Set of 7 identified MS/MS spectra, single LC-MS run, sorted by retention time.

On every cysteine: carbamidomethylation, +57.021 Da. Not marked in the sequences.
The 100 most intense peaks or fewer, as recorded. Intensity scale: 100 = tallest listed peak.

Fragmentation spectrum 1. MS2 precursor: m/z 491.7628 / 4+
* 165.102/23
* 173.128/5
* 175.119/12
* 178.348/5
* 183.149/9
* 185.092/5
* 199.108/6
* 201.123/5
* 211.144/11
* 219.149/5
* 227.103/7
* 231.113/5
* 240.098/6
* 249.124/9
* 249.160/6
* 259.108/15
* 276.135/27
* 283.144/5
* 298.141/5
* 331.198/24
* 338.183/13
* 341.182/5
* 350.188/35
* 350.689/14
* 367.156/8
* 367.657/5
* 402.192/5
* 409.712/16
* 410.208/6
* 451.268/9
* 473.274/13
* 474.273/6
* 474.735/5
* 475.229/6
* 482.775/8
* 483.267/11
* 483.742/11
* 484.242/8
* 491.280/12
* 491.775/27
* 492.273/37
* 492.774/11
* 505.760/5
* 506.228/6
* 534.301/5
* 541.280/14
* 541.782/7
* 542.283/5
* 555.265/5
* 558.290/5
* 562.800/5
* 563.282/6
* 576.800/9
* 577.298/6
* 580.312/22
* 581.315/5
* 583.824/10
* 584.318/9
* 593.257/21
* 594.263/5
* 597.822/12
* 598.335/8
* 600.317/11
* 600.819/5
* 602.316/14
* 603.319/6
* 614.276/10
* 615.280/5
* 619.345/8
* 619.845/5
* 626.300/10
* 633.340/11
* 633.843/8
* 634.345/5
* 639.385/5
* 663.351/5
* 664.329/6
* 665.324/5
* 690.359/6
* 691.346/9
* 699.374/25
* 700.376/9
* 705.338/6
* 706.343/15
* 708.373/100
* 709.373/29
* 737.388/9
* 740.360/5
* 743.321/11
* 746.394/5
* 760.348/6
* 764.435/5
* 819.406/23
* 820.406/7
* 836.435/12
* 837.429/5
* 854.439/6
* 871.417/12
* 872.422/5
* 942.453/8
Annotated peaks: 331.198 [y3]; 473.274 [y5]; 602.316 [y6]; 699.374 [y7]; 350.188 [y7²⁺]; 402.192 [b3]; 614.276 [b5]; 743.321 [b6]; 871.417 [b7]; 541.280 [b9²⁺]; 597.822 [b10²⁺]; 633.340 [b11²⁺]; 746.394 [b13²⁺]; 584.318 [y6-H2O]; 341.182 [y7-H2O²⁺]; 737.388 [b13-H2O²⁺]; 298.141 [int. APE]; 350.689 [y7²⁺ isotope]; 474.273 [y5 isotope]; 541.782 [b9²⁺ isotope]; 542.283 [b9²⁺ 2nd isotope]; 603.319 [y6 isotope]; 615.280 [b5 isotope]; 633.843 [b11²⁺ isotope]; 634.345 [b11²⁺ 2nd isotope]; 700.376 [y7 isotope]; 872.422 [b7 isotope]
Assignment: MRNPDEKPLIAPEAAPSK
Chance of being right: 0.99

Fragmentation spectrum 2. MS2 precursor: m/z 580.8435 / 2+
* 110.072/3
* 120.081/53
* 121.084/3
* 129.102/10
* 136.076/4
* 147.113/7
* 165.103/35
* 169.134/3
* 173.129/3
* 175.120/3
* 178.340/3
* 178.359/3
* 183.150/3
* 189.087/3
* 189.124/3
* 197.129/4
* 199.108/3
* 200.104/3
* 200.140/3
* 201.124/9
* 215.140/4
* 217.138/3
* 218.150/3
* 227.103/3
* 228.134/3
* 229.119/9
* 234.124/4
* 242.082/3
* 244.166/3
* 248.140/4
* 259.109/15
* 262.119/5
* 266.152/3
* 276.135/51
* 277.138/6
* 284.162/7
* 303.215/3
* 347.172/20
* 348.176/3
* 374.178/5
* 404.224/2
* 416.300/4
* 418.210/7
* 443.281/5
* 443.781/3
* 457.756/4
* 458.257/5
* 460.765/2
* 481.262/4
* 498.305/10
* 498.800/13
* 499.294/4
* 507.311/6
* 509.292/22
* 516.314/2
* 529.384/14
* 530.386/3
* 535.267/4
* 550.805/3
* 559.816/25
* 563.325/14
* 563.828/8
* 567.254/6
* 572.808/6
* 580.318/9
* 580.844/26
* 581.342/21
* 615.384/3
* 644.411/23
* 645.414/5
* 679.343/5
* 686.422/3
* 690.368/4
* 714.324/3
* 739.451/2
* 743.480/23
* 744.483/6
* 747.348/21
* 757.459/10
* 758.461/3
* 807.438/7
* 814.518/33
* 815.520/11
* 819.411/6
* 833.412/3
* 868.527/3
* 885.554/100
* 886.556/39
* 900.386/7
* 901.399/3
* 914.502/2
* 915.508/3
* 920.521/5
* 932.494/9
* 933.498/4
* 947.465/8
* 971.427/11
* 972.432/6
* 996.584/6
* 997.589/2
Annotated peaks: 147.113 [y1]; 303.215 [y2]; 416.300 [y3]; 529.384 [y4]; 644.411 [y5]; 743.480 [y6]; 814.518 [y7]; 885.554 [y8]; 443.281 [y8²⁺]; 507.311 [y9²⁺]; 276.135 [b2]; 347.172 [b3]; 418.210 [b4]; 129.102 [y1-H2O]; 868.527 [y8-NH3]; 996.584 [y9-NH3]; 498.305 [y9-H2O²⁺]; 498.800 [y9-NH3²⁺]; 259.109 [b2-NH3]; 248.140 [a2]; 580.844 [p²⁺]; 200.104 [int. QA]; 201.124 [int. DI-CO]; 229.119 [int. DI]; 120.081 [immonium F]; 121.084 [immonium F isotope]; 277.138 [b2 isotope]; 348.176 [b3 isotope]; 443.781 [y8²⁺ isotope]; 530.386 [y4 isotope]; 581.342 [p²⁺ isotope]; 645.414 [y5 isotope]; 744.483 [y6 isotope]; 815.520 [y7 isotope]; 886.556 [y8 isotope]; 997.589 [y9-NH3 isotope]
Assignment: FQAAVDILRK
Chance of being right: 0.99

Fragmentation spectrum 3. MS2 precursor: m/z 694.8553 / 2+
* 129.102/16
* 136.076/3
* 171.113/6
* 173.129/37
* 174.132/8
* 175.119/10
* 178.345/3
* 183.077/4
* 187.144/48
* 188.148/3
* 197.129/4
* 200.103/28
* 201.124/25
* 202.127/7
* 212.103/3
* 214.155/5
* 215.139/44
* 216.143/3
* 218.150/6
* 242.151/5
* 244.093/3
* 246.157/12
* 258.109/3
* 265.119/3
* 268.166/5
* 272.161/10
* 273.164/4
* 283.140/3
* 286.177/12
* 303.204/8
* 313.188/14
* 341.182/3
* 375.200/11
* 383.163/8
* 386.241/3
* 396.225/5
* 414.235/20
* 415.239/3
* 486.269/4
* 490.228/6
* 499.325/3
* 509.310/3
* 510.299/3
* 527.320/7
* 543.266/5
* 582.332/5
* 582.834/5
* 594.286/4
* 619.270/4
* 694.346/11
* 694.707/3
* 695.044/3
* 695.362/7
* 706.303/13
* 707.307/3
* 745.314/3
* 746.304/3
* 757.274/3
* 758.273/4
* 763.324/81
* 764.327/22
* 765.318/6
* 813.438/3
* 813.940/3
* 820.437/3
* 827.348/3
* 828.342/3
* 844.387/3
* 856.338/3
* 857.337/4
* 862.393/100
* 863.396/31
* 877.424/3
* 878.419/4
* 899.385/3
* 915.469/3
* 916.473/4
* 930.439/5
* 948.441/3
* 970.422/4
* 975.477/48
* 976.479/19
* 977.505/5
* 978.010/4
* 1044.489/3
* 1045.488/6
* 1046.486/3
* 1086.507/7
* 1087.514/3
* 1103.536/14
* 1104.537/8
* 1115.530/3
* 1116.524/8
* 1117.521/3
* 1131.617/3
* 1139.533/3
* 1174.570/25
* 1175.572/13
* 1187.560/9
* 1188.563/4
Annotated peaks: 175.119 [y1]; 246.157 [y2]; 375.200 [y3]; 490.228 [y4]; 619.270 [y5]; 706.303 [y6]; 763.324 [y7]; 862.393 [y8]; 975.477 [y9]; 1103.536 [y10]; 1174.570 [y11]; 215.139 [b2]; 286.177 [b3]; 414.235 [b4]; 527.320 [b5]; 745.314 [y7-H2O]; 746.304 [y7-NH3]; 844.387 [y8-H2O]; 1086.507 [y10-NH3]; 543.266 [y10-H2O²⁺]; 197.129 [b2-H2O]; 268.166 [b3-H2O]; 396.225 [b4-H2O]; 509.310 [b5-H2O]; 187.144 [a2]; 386.241 [a4]; 499.325 [a5]; 200.103 [int. AQ]; 214.155 [int. QI-CO]; 242.151 [int. QI]; 313.188 [int. LAQ]; 188.148 [a2 isotope]; 216.143 [b2 isotope]; 415.239 [b4 isotope]; 707.307 [y6 isotope]; 764.327 [y7 isotope]; 863.396 [y8 isotope]; 976.479 [y9 isotope]; 1087.514 [y10-NH3 isotope]; 1104.537 [y10 isotope]; 1175.572 [y11 isotope]
Assignment: TLAQIVGSEDEAR
Chance of being right: 0.99

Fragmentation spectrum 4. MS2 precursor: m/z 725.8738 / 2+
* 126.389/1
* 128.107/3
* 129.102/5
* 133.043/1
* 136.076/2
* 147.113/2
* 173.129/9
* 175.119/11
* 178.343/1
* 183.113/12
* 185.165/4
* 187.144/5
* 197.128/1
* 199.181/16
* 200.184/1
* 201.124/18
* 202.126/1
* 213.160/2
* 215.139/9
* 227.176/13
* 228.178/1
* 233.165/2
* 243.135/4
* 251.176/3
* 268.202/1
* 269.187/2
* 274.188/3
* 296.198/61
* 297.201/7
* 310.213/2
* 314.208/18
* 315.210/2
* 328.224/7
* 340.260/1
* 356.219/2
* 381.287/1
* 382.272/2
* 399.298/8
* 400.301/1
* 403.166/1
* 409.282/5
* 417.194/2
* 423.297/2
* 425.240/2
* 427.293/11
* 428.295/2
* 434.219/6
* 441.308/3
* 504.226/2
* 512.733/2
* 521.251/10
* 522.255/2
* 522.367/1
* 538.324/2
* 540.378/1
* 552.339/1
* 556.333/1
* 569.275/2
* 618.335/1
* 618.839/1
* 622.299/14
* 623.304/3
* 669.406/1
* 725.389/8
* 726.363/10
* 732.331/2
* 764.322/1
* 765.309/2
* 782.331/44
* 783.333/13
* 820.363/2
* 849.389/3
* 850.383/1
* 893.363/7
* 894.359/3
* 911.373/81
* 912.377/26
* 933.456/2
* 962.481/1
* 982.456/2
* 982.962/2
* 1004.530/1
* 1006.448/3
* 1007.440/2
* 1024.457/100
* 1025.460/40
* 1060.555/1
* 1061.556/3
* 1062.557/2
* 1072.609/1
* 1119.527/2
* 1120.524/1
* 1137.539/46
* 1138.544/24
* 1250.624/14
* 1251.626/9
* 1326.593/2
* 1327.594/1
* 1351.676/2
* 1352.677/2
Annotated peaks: 175.119 [y1]; 274.188 [y2]; 434.219 [y3]; 521.251 [y4]; 622.299 [y5]; 782.331 [y6]; 911.373 [y7]; 1024.457 [y8]; 512.733 [y8²⁺]; 1137.539 [y9]; 569.275 [y9²⁺]; 1250.624 [y10]; 1351.676 [y11]; 201.124 [b2]; 314.208 [b3]; 427.293 [b4]; 540.378 [b5]; 417.194 [y3-NH3]; 504.226 [y4-NH3]; 764.322 [y6-H2O]; 765.309 [y6-NH3]; 893.363 [y7-H2O]; 1006.448 [y8-H2O]; 1119.527 [y9-H2O]; 183.113 [b2-H2O]; 296.198 [b3-H2O]; 409.282 [b4-H2O]; 522.367 [b5-H2O]; 173.129 [a2]; 399.298 [a4]; 187.144 [int. TI-CO]; 197.128 [int. TI-H2O]; 199.181 [int. II-CO]; 215.139 [int. TI]; 227.176 [int. II]; 243.135 [int. LE]; 310.213 [int. TII-H2O]; 328.224 [int. TII]; 340.260 [int. IIL]; 356.219 [int. ILE]; 403.166 [int. LEC]; 441.308 [int. TIIL]; 133.043 [immonium C(cam)]; 200.184 [int. II-CO isotope]; 202.126 [b2 isotope]; 228.178 [int. II isotope]; 297.201 [b3-H2O isotope]; 315.210 [b3 isotope]; 400.301 [a4 isotope]; 428.295 [b4 isotope]; 522.255 [y4 isotope]; 623.304 [y5 isotope]; 783.333 [y6 isotope]; 894.359 [y7-H2O isotope]; 912.377 [y7 isotope]; 1025.460 [y8 isotope]; 1120.524 [y9-H2O isotope]; 1138.544 [y9 isotope]; 1251.626 [y10 isotope]; 1352.677 [y11 isotope]
Assignment: VTIILECTSCVR
Chance of being right: 0.99

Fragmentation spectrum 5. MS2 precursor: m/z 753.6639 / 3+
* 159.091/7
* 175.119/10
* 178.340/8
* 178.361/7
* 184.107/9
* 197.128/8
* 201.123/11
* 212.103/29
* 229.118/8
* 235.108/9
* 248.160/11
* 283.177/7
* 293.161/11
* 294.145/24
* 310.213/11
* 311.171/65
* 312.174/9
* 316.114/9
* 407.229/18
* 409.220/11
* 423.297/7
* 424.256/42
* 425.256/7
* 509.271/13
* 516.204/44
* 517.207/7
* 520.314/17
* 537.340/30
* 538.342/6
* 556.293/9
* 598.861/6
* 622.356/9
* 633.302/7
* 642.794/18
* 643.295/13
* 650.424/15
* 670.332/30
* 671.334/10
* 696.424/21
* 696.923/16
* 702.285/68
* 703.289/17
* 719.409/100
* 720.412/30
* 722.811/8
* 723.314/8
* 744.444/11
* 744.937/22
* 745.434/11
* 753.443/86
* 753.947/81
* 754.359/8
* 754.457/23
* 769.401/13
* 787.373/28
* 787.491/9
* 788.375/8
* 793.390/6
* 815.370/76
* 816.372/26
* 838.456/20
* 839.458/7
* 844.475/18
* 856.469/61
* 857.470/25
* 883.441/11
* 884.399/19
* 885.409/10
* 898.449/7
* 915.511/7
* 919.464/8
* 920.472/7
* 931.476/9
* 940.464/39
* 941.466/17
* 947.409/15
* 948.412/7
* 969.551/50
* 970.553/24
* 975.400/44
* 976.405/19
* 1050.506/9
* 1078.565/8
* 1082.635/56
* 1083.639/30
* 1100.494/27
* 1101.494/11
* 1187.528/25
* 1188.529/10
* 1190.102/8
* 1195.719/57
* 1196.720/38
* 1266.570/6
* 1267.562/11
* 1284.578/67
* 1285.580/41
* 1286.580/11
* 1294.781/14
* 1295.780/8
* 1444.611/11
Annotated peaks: 175.119 [y1]; 409.220 [y3]; 556.293 [y4]; 670.332 [y5]; 769.401 [y6]; 883.441 [y7]; 940.464 [y8]; 1100.494 [y9]; 1187.528 [y10]; 1284.578 [y11]; 642.794 [y11²⁺]; 1444.611 [y12]; 722.811 [y12²⁺]; 516.204 [b4]; 702.285 [b5]; 815.370 [b6]; 975.400 [b7]; 1266.570 [y11-H2O]; 1267.562 [y11-NH3]; 787.373 [a6]; 947.409 [a7]; 159.091 [immonium W]; 517.207 [b4 isotope]; 643.295 [y11²⁺ isotope]; 671.334 [y5 isotope]; 703.289 [b5 isotope]; 723.314 [y12²⁺ isotope]; 788.375 [a6 isotope]; 816.372 [b6 isotope]; 941.466 [y8 isotope]; 948.412 [a7 isotope]; 976.405 [b7 isotope]; 1101.494 [y9 isotope]; 1188.529 [y10 isotope]; 1285.580 [y11 isotope]; 1286.580 [y11 2nd isotope]
Assignment: REDDWICPSCGNVNFSFR
Chance of being right: 0.99
Likely interfering peptide: NPVLLLHPLGGFTK, 2+, precursor 753.45. Ions: 212.103 [b2]; 248.160 [y2]; 311.171 [b3]; 424.256 [b4]; 509.271 [y5]; 537.340 [b5]; 622.356 [y6]; 650.424 [b6]; 719.409 [y7]; 856.469 [y8]; 969.551 [y9]; 1082.635 [y10]; 1195.719 [y11]; 1294.781 [y12]

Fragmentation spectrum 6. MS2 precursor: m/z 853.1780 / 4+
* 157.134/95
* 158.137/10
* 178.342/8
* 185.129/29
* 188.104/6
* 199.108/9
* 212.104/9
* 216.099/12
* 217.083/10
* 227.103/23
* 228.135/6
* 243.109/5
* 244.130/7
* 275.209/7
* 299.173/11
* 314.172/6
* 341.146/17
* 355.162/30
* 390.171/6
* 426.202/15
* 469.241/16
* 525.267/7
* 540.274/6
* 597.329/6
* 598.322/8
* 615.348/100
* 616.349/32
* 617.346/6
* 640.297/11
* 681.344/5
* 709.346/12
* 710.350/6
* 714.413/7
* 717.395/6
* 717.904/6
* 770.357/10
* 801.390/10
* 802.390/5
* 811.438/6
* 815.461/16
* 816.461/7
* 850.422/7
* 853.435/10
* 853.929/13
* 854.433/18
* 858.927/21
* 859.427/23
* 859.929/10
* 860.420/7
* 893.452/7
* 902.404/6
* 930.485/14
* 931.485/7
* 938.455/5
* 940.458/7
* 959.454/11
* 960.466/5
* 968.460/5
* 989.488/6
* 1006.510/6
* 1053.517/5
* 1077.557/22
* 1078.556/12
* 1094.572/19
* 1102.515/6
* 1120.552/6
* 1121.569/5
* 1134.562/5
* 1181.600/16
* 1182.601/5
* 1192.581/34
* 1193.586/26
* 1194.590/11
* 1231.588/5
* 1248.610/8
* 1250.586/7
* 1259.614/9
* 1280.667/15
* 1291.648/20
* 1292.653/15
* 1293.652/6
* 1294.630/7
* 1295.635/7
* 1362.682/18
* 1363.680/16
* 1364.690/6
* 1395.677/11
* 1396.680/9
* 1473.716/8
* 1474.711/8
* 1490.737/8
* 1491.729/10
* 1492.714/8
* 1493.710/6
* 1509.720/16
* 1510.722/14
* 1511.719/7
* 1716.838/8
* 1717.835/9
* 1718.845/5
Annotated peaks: 275.209 [y2]; 615.348 [y5]; 714.413 [y6]; 815.461 [y7]; 930.485 [y8]; 1192.581 [y10]; 1291.648 [y11]; 1362.682 [y12]; 1490.737 [y13]; 1716.838 [y15]; 858.927 [y15²⁺]; 989.488 [y17²⁺]; 1053.517 [y18²⁺]; 185.129 [b2]; 299.173 [b3]; 893.452 [b8]; 1077.557 [b10]; 597.329 [y5-H2O]; 598.322 [y5-NH3]; 1473.716 [y13-NH3]; 801.390 [y14-H2O²⁺]; 850.422 [y15-NH3²⁺]; 1250.586 [y22-NH3²⁺]; 1231.588 [b22-H2O²⁺]; 157.134 [a2]; 188.104 [int. NT-CO]; 199.108 [int. PE-CO]; 212.104 [int. NP]; 216.099 [int. NT]; 217.083 [int. DT]; 227.103 [int. PE]; 228.135 [int. IN]; 243.109 [int. NQ]; 341.146 [int. NPE]; 355.162 [int. PEQ]; 469.241 [int. PNEK]; 525.267 [int. PEQAV]; 540.274 [int. PSINQ]; 640.297 [int. PEQAVD]; 158.137 [a2 isotope]; 616.349 [y5 isotope]; 816.461 [y7 isotope]; 859.427 [y15²⁺ isotope]; 859.929 [y15²⁺ 2nd isotope]; 931.485 [y8 isotope]; 1078.556 [b10 isotope]; 1193.586 [y10 isotope]; 1194.590 [y10 2nd isotope]; 1292.653 [y11 isotope]; 1293.652 [y11 2nd isotope]; 1363.680 [y12 isotope]; 1364.690 [y12 2nd isotope]; 1474.711 [y13-NH3 isotope]; 1491.729 [y13 isotope]; 1717.835 [y15 isotope]; 1718.845 [y15 2nd isotope]
Assignment: AINTGWLHPSINQFNPEQAVDFDTVPNEKK
Chance of being right: 0.99

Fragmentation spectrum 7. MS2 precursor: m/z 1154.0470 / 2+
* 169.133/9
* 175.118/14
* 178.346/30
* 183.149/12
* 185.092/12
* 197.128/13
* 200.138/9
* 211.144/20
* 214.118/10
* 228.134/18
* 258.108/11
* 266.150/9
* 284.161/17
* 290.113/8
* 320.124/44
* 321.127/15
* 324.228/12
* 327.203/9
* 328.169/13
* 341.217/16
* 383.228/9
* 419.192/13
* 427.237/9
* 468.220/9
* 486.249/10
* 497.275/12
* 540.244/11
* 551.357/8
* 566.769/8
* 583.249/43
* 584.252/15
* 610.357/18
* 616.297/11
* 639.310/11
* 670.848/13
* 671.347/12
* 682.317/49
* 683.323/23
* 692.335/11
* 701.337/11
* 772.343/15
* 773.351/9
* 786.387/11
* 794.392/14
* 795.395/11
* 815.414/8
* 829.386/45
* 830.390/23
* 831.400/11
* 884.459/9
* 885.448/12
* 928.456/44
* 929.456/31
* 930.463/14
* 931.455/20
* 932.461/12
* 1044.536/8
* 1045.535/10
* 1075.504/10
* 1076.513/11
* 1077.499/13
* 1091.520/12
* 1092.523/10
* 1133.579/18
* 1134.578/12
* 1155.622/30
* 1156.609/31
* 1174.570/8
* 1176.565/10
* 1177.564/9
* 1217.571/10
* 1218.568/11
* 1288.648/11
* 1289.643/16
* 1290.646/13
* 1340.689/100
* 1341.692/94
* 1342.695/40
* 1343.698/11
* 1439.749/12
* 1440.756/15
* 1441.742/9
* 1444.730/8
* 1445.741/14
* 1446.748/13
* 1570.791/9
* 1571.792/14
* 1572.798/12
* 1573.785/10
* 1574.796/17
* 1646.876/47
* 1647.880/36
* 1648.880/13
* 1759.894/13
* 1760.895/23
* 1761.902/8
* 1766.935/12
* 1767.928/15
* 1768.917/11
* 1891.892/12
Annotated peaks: 486.249 [y4]; 815.414 [y7]; 1075.504 [y9]; 1174.570 [y10]; 1571.792 [y15]; 786.387 [y15²⁺]; 320.124 [b3]; 419.192 [b4]; 321.127 [b3 isotope]; 1076.513 [y9 isotope]; 1572.798 [y15 isotope]
Assignment: DGFVMGEGAGVLVMESLEHAMK
Chance of being right: 0.90

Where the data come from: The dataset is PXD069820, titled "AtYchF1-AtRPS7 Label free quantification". This sample is of Arabidopsis thaliana origin. Sample conditions: material: whole seedlings; time: 11 days old. Protease used: trypsin. Fragmentation: HCD; instrument: Orbitrap Fusion Lumos.